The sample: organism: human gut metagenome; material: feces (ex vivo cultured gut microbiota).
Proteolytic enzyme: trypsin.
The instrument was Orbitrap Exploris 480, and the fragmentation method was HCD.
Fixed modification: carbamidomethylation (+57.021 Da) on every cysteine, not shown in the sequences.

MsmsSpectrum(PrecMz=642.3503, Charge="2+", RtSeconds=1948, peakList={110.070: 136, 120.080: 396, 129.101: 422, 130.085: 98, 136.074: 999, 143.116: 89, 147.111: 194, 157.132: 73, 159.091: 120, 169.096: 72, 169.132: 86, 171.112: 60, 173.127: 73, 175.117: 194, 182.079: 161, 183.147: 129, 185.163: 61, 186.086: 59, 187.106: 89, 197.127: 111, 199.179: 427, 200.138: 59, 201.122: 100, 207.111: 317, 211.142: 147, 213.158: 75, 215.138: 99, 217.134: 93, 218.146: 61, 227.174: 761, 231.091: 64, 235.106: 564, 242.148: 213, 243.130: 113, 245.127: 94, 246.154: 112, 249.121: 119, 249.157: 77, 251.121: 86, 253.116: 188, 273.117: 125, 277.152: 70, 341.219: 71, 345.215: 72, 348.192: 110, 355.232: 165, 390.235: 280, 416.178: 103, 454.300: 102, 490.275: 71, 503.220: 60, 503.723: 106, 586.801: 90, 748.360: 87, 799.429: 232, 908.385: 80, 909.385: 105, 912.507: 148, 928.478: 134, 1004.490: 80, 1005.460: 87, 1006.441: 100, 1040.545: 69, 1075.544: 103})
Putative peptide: SGQVLEVLPDAR [0.60]
Measured neutral mass: 1282.686 Da
Peak labels:
799.429  y7
175.117  y1
912.507  y8
273.117  b3
246.154  y2